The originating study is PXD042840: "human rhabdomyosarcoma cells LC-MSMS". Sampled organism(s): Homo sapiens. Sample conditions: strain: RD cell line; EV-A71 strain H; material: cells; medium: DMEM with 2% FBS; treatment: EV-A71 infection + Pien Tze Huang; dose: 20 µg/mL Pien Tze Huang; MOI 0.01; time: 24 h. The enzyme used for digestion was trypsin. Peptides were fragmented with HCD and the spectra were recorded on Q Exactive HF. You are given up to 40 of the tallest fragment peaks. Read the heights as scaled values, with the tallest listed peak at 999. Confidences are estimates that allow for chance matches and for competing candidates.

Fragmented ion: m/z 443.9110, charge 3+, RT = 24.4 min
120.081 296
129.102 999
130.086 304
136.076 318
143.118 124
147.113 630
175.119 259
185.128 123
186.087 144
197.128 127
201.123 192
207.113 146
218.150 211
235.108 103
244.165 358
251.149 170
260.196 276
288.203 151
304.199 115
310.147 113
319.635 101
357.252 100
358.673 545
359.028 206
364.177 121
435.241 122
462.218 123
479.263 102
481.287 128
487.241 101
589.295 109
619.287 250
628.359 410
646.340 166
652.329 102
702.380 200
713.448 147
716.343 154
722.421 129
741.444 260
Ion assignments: 129.102 (y1-H2O); 130.086 (y1-NH3); 136.076 (imm. Y); 147.113 (y1); 244.165 (y2); 304.199 (y5 2+); 357.252 (y3); 479.263 (internal-N[Deamidated]LHL); 487.241 (b9 2+); 722.421 (y6)
Match: KYASSAN[Deamidated]LHLPK
Chance of being right: 80%